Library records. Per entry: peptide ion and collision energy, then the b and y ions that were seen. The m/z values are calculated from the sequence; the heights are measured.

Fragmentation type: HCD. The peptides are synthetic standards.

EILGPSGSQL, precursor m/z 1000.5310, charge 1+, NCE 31
```text
* (588.299 100) <y6>
* (645.320 84) <y7>
* (758.404 34) <y8>
* (243.134 19) <b2>
* (741.378 15) <b8>
* (260.160 9) <y2>
```

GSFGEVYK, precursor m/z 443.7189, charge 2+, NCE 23
```text
* (595.309 100) <y5>
* (371.692 93) <y6(2+)>
* (742.377 88) <y6>
* (145.061 31) <b2>
* (310.176 14) <y2>
* (415.208 13) <y7(2+)>
* (147.113 10) <y1>
* (538.287 10) <y4>
* (409.245 9) <y3>
* (349.151 2) <b4>
* (577.262 2) <b6>
* (292.129 1) <b3>
* (740.325 1) <b7>
```

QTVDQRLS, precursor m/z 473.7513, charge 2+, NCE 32
```text
* (503.294 100) <y4>
* (618.321 80) <y5>
* (717.389 53) <y6>
* (818.437 18) <y7>
* (375.235 12) <y3>
* (421.230 7) <b7(2+)>
* (230.114 5) <b2>
* (106.050 4) <y1>
* (219.134 3) <y2>
```

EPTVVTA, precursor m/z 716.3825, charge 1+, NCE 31
```text
* (427.219 100) <b4>
* (328.150 76) <b3>
* (526.287 72) <b5>
* (191.103 41) <y2>
* (227.103 24) <b2>
* (627.335 21) <b6>
```

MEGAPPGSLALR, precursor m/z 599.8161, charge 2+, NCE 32
```text
* (405.745 100) <y8(2+)>
* (810.483 98) <y8>
* (318.112 50) <b3>
* (713.430 29) <y7>
* (938.542 27) <y10>
* (261.090 23) <b2>
* (357.219 16) <y7(2+)>
* (389.149 10) <b4>
* (616.378 6) <y6>
* (175.119 4) <y1>
* (881.520 3) <y9>
* (1067.584 3) <y11>
* (559.356 2) <y5>
```

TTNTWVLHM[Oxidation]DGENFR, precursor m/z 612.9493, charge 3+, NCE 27
```text
* (817.873 100) <y13(2+)>
* (203.103 54) <b2>
* (710.327 48) <y11(2+)>
* (760.851 40) <y12(2+)>
* (617.288 33) <y10(2+)>
* (567.753 28) <y9(2+)>
* (511.211 26) <y8(2+)>
* (622.294 13) <y5>
* (868.396 12) <y14(2+)>
* (884.357 10) <y7>
* (1021.416 10) <y8>
* (418.193 8) <b4>
* (737.321 8) <y6>
* (1134.500 7) <y9>
* (317.146 5) <b3>
* (436.230 5) <y3>
* (565.273 4) <y4>
* (322.187 2) <y2>
* (442.682 2) <y7(2+)>
* (604.273 2) <b5>
* (608.277 2) <b10(2+)>
* (1233.568 2) <y10>
```

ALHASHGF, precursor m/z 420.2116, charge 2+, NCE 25
```text
* (328.151 100) <y6(2+)>
* (518.236 22) <y5>
* (655.295 19) <y6>
* (223.108 15) <y2>
* (166.086 14) <y1>
* (337.672 11) <b7(2+)>
* (384.693 11) <y7(2+)>
* (322.187 10) <b3>
* (309.161 7) <b6(2+)>
* (185.128 5) <b2>
* (447.199 5) <y4>
* (360.167 4) <y3>
```

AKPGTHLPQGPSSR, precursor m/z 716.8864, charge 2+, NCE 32
```text
* (617.320 100) <y12(2+)>
* (728.369 53) <y7>
* (841.453 11) <y8>
* (1233.633 11) <y12>
* (978.512 7) <y9>
* (681.368 5) <y13(2+)>
* (705.404 5) <b7>
* (175.119 4) <y1>
* (489.759 4) <y9(2+)>
* (503.257 4) <y5>
* (1136.581 4) <y11>
* (200.139 3) <b2>
* (540.283 2) <y10(2+)>
* (568.794 2) <y11(2+)>
* (586.315 2) <b12(2+)>
* (631.316 2) <y6>
* (592.320 1) <b6>
* (1079.559 1) <y10>
```

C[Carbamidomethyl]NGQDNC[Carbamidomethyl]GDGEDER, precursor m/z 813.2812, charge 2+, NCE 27
```text
* (777.301 100) <y7>
* (937.332 83) <y8>
* (1166.401 83) <y10>
* (605.253 81) <y5>
* (1051.375 69) <y9>
* (304.162 67) <y2>
* (275.081 59) <b2>
* (1351.482 41) <y12>
* (676.244 40) <y12(2+)>
* (419.188 35) <y3>
* (575.188 29) <b5>
* (332.102 28) <b3>
* (720.279 28) <y6>
* (460.161 27) <b4>
* (175.119 24) <y1>
* (1021.310 12) <b9>
* (1294.460 10) <y11>
* (733.266 9) <y13(2+)>
* (548.231 7) <y4>
* (647.734 7) <y11(2+)>
```

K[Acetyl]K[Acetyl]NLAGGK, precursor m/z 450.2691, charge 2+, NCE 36
```text
* (261.156 100) <y3>
* (332.193 88) <y4>
* (559.320 54) <y6>
* (455.261 45) <b3>
* (341.218 42) <b2>
* (204.134 41) <y2>
* (147.113 33) <y1>
* (445.277 27) <y5>
* (729.425 26) <y7>
* (568.345 17) <b4>
* (365.216 2) <y7(2+)>
* (320.195 1) <b5(2+)>
* (639.382 1) <b5>
```

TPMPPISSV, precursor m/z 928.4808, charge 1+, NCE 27
```text
* (599.340 100) <y6>
* (637.338 12) <b6>
* (730.380 11) <y7>
* (724.370 8) <b7>
* (427.201 6) <b4>
* (502.287 3) <y5>
* (811.402 3) <b8>
* (827.433 2) <y8>
* (199.108 1) <b2>
* (330.148 1) <b3>
* (524.254 1) <b5>
```

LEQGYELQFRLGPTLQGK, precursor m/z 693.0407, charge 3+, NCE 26
```text
* (853.965 100) <y15(2+)>
* (917.994 96) <y16(2+)>
* (243.134 44) <b2>
* (743.922 36) <y13(2+)>
* (679.401 28) <y12(2+)>
* (825.454 28) <y14(2+)>
* (622.859 20) <y11(2+)>
* (982.515 20) <y17(2+)>
* (371.193 12) <b3>
* (558.830 12) <y10(2+)>
* (147.113 8) <y1>
```

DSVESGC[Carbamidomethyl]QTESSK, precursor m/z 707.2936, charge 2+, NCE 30
```text
* (983.410 100) <y9>
* (1112.452 71) <y10>
* (896.378 48) <y8>
* (321.177 20) <y3>
* (203.066 19) <b2>
* (302.135 15) <b3>
* (551.267 14) <y5>
* (839.356 12) <y7>
* (679.326 10) <y6>
* (234.145 8) <y2>
* (431.177 8) <b4>
* (450.219 8) <y4>
* (1211.521 7) <y11>
* (606.264 6) <y11(2+)>
* (147.113 5) <y1>
* (492.209 4) <y9(2+)>
* (556.730 4) <y10(2+)>
* (518.209 2) <b5>
* (420.182 1) <y7(2+)>
```

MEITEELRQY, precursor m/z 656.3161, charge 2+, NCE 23
```text
* (938.458 100) <y7>
* (261.090 99) <b2>
* (1051.542 69) <y8>
* (837.410 39) <y6>
* (708.367 30) <y5>
* (374.174 29) <b3>
* (1002.492 25) <b8>
* (466.241 23) <y3>
* (526.275 19) <y8(2+)>
* (565.779 17) <b9(2+)>
* (579.325 17) <y4>
* (475.222 13) <b4>
* (1180.584 11) <y9>
* (310.140 10) <y2>
* (733.307 9) <b6>
* (182.081 6) <y1>
* (1130.551 6) <b9>
* (604.265 5) <b5>
* (846.391 5) <b7>
* (501.750 3) <b8(2+)>
* (590.796 3) <y9(2+)>
* (469.733 1) <y7(2+)>
```